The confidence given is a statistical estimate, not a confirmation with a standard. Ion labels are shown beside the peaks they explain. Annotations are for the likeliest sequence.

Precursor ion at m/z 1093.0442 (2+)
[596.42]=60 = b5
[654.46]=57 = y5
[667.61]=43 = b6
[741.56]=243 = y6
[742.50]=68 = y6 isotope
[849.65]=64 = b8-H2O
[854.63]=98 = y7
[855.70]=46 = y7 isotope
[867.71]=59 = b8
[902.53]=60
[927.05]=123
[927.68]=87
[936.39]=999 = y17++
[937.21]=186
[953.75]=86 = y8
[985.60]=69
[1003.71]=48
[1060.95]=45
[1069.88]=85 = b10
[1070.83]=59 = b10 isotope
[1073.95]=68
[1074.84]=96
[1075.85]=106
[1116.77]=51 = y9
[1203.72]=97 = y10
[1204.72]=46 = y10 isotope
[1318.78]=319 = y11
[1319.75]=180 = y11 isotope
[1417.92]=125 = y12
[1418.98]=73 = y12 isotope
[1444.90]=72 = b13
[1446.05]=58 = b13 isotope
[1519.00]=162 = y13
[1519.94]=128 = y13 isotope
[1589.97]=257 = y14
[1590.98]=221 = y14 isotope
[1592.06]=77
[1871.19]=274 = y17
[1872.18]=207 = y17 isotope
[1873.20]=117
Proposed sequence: WQPAIATVDSYVISYTGE(+57.02)K
Match confidence: 70%

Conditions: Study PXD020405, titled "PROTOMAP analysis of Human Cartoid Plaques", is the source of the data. The analysed material came from Homo sapiens. Experimental condition: material: carotid atherosclerotic plaque tissue; clinical group: carotid atherosclerosis; method: SDS-PAGE in-gel tryptic digest, label-free LC-MS/MS; fraction: gel band 1. The enzyme used for digestion was trypsin. Peptides were fragmented with CID. Low-resolution MS/MS; allow 0.5 m/z on fragment masses.